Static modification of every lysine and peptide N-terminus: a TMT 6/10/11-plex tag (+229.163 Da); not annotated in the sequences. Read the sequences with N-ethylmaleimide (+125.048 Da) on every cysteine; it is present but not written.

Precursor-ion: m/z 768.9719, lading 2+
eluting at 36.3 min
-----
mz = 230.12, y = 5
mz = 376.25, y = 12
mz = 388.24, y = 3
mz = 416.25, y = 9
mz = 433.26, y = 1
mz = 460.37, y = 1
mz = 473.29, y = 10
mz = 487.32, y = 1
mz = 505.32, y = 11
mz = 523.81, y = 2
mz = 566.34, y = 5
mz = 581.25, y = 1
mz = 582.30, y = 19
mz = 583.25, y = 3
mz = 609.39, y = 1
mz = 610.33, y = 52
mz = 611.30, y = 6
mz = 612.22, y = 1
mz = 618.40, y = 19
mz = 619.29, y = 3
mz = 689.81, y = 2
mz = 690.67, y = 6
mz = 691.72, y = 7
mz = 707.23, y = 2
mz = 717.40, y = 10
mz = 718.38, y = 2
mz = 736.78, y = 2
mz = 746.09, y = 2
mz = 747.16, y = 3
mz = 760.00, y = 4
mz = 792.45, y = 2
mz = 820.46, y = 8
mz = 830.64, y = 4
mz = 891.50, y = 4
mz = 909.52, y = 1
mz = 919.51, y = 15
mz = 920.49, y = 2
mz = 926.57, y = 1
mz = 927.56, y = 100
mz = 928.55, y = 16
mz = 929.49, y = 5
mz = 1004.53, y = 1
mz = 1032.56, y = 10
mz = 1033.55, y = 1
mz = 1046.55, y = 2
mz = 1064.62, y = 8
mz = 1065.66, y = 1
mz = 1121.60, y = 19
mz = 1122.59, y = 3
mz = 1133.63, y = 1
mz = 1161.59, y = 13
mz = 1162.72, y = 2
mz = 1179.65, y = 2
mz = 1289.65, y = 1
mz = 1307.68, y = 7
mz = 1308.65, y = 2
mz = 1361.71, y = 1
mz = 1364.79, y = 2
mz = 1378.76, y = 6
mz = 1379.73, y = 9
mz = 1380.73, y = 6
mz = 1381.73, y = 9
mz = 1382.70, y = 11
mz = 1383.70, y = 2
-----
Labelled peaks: y1 at 376.25; y2 at 505.32; y3 at 618.40; y4 at 717.40; y5 at 830.64; y6 at 927.56; y7 at 1064.62; y8 at 1121.60; b1 at 416.25; b2 at 473.29; b3 at 610.33; b5 at 820.46; b6 at 919.51; b7 at 1032.56; b8 at 1161.59; y7-18^2 at 523.81; a1 at 388.24; a3 at 582.30; a5 at 792.45; a6 at 891.50; parent-18^2 at 760.00; b3 M+1 at 611.30; y3 M+1 at 619.29; y4 M+1 at 718.38; b6 M+1 at 920.49; y6 M+1 at 928.55; b7 M+1 at 1033.55; y7 M+1 at 1065.66; y8 M+1 at 1122.59; b8 M+1 at 1162.72
Proposed sequence: WGHPLVIEK - 0.99
Elemental formula: C68[13C]8H119N15[15N]2O16 | Monoisotopic mass: 1535.9230 Da | Error: +4.1 ppm | Source protein: Acyl-CoA dehydrogenase family member 11 (Acad11, Q80XL6) | Protein positions: 414-422 | Measured neutral mass: 1535.929 Da | Residues the ladder does not order: none

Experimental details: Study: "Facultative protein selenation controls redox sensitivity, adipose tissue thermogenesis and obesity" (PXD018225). In terms of species, the sample is from Mus musculus. Cleavage enzyme: trypsin. Which instrument and fragmentation? LTQ Orbitrap Velos and CID. Fragment m/z values are accurate only to about 0.5.